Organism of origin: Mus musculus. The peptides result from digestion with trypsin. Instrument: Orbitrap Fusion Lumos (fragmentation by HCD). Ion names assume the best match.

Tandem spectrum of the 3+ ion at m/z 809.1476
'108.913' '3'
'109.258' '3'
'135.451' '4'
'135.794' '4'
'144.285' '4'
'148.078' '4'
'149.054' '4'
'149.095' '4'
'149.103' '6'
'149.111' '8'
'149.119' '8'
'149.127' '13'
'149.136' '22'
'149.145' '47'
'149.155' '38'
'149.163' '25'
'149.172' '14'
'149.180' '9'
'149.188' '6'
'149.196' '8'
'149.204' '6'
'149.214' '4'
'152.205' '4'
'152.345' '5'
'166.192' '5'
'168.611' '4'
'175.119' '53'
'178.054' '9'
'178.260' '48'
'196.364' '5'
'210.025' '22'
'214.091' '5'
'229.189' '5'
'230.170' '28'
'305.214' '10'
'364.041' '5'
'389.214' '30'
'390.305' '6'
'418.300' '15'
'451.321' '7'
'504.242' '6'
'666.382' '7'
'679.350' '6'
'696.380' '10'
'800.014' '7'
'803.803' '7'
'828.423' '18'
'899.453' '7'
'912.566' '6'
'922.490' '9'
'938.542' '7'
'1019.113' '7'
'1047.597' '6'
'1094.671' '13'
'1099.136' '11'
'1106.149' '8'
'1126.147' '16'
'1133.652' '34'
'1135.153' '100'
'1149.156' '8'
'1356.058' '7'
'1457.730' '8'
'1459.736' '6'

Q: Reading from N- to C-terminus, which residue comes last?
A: Arginine, written R.

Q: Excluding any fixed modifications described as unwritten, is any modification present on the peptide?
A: Modified: yes (a TMTpro tag on the N-terminus, a TMTpro tag on K2 and a TMTpro tag on K5).

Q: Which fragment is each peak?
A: y1 +R 175.12, y3 +VD 389.21, y4 +D 504.24, y7 +PQV 828.42, y8 +A 899.45, y9++ +K[TMTpro] 666.38, b1 +[TMTpro]-L 418.30, b4 +K[TMTpro]ED 1094.67, b10++ 1019.11, b12++ +VD 1126.15, a1 390.31, cleaved tag 305.21

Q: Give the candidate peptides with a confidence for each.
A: [TMTpro]-LK[TMTpro]EDK[TMTpro]APQVDVDR
Estimated confidence: 0.99

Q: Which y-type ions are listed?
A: y1, y3, y4, y7, y8 and y9.

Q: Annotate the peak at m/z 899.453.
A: The identity of the m/z 899.453 peak is y8: the last 8 residues (APQVDVDR), charge 1+.

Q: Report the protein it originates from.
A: Glycine--tRNA ligase (Gars1, Q9CZD3), residues 71 to 83; number of other genes with the same peptide: 1.

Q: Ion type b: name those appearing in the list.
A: b1, b4, b10 and b12.